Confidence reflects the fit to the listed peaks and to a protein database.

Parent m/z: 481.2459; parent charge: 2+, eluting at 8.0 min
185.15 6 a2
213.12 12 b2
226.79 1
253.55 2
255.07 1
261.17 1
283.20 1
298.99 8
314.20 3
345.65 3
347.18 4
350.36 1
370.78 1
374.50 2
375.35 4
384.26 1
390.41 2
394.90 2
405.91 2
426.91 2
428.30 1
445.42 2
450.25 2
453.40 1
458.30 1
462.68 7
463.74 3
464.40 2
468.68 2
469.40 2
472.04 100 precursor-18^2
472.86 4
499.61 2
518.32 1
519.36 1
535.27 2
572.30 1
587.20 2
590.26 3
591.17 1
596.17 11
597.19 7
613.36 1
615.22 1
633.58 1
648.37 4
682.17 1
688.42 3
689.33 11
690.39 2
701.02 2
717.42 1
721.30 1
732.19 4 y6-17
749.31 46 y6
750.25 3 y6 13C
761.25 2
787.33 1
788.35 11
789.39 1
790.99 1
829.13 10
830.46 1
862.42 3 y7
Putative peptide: VIVC[+57.0215]DNNK [90%]
Mods: carbamidomethylation on C4 | Elemental formula: C39H68N12O14S | Calculated mass: 960.4699 Da | Error: +7.7 ppm | Share of listed intensity explained: 53% | Bond coverage: 2 of 7 | Species: Homo sapiens | Precursor neutral mass: 960.477 Da

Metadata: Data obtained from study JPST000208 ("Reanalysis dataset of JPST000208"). The sample comes from Homo sapiens. The sample: material: cultured cells; health: colorectal cancer; mixed cell lines: SW480 (non-metastatic) and SW620 (metastatic). Protease: trypsin. Mass spectrometer used: LTQ Orbitrap Velos. Fragment masses are of low resolution, good to about 0.5 m/z.